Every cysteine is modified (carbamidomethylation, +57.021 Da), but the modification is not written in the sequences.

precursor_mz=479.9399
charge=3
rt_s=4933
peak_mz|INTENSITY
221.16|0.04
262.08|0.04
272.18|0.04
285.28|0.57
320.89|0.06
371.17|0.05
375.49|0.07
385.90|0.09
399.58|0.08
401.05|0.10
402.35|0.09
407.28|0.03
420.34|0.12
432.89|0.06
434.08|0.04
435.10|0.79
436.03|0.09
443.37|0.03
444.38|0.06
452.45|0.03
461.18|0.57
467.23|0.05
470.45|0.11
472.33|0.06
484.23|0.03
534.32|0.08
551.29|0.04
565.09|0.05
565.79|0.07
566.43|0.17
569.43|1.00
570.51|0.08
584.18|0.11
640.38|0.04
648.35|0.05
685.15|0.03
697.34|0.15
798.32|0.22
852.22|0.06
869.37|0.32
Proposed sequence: AAEVISNLAPSIPR
Conf.: 99%
Mods: none
Monoisotopic mass: 1436.7987 Da
Bond coverage: 7 of 13
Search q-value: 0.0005
Taxon: Nephila pilipes
Precursor neutral mass: 1436.798 Da
Termini: one end was not made by the enzyme
Matched peaks: {"y4": 472.33, "y5": 569.43, "y5^2+": 285.28, "y6": 640.38, "y6^2+": 320.89, "y10^2+": 534.32, "y12^2+": 648.35, "b4": 371.17, "b5": 484.23, "b7": 685.15, "b8": 798.32, "b9": 869.37, "b9^2+": 435.10, "y5-H2O": 551.29, "y11^2+ or b12^2+": 584.18, "y5 M+1": 570.51}

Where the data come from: The sample comes from Nephila pilipes. Experimental condition: material: dragline silk. The protease used was trypsin. The instrument was LTQ Orbitrap. Fragment masses are of low resolution, good to about 0.5 m/z.